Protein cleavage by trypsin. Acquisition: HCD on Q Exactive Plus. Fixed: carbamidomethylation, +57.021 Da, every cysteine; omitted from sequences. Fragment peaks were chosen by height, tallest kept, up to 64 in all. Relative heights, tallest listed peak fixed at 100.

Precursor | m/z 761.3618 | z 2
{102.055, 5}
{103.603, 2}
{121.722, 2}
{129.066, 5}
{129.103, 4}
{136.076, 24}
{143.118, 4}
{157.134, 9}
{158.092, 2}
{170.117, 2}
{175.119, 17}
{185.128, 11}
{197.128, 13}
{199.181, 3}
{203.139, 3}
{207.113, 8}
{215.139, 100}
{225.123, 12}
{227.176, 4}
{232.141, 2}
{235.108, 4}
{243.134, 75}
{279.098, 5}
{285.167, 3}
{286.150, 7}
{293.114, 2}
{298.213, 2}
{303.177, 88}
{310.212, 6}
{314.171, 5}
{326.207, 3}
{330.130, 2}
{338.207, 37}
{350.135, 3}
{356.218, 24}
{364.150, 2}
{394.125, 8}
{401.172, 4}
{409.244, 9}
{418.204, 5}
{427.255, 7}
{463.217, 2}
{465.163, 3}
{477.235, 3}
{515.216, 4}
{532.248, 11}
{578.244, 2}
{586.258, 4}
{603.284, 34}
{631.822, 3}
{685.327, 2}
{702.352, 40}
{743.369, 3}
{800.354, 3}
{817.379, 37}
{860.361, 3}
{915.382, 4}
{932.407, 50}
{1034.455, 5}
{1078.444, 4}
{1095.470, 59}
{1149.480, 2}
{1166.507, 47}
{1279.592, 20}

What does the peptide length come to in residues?
Length: 13 residues.

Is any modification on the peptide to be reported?
No, there is none to report.

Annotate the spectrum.
y1 +R 175.119
y2 +Q 303.177
y3 +D 418.204
y4 +N 532.248
y5 +A 603.284
y6 +V 702.352
y7 +D 817.379
y8 +D 932.407
y9 +Y 1095.470
y10 +A 1166.507
y11 +L 1279.592
b2 +EI 243.134
b3 +L 356.218
b4 +A 427.255
y1-NH3 158.092
y2-H2O 285.167
y2-NH3 286.150
y4-NH3 515.216
y5-NH3 586.258
y6-NH3 685.327
y7-NH3 800.354
y8-NH3 915.382
y9-NH3 1078.444
y10-NH3 1149.480
b2-H2O 225.123
b3-H2O 338.207
b4-H2O 409.244
a1 102.055
a2 215.139
internal-LA-CO 157.134
internal-LA 185.128
internal-IL-CO 199.181
internal-AY-CO 207.113
internal-IL 227.176
internal-AY 235.108
internal-YD 279.098
internal-ILA 298.213
internal-DDV 330.130
internal-AYD 350.135
internal-YDD 394.125
internal-LAYD 463.217
internal-AYDD 465.163
imm Y 136.076

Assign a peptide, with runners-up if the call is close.
EILAYDDVANDQR 99%

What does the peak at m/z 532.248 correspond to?
The peak at m/z 532.248 is assigned to y4, which represents the last 4 residues (NDQR), charge 1+.

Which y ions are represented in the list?
y1, y2, y3, y4, y5, y6, y7, y8, y9, y10 and y11.

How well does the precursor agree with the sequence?
The calculated m/z comes out at 761.3626, for an error of -1.1 ppm.

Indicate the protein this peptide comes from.
Protein translocase subunit SecA (secA, A0A177MFN0, Methylomonas methanica), residues 647 to 659 (not unique: other genes encoding it, 1).